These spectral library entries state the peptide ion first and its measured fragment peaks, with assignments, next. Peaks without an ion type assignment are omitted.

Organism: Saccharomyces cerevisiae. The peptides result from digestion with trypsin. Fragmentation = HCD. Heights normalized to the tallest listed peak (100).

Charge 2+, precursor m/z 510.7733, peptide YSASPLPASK
mass=129.103, height=100 (y1-H2O)
mass=130.087, height=40 (y1-NH3)
mass=136.076, height=46 (imm Y)
mass=147.113, height=48 (y1)
mass=223.109, height=14 (a2)
mass=233.095, height=5 (b2-H2O)
mass=251.105, height=5 (b2)
mass=304.131, height=8 (b3-H2O)
mass=322.141, height=6 (b3)
mass=402.236, height=29 (y4)
mass=612.372, height=11 (y6)
mass=699.402, height=5 (y7)
mass=770.442, height=11 (y8)
mass=857.482, height=11 (y9)
Estimated probability: 98%

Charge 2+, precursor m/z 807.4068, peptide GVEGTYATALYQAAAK
mass=101.072, height=25 (imm Q)
mass=102.056, height=24 (imm E)
mass=129.102, height=63 (a2)
mass=130.087, height=15 (y1-NH3)
mass=136.077, height=100 (imm Y)
mass=147.114, height=29 (y1)
mass=157.098, height=18 (b2)
mass=185.129, height=10 (int AL)
mass=187.073, height=11 (int EG)
mass=488.288, height=12 (y5)
mass=651.353, height=25 (y6)
mass=764.430, height=14 (y7)
mass=835.466, height=23 (y8)
mass=936.526, height=36 (y9)
mass=1007.561, height=34 (y10)
mass=1170.631, height=26 (y11)
Estimated probability: 90%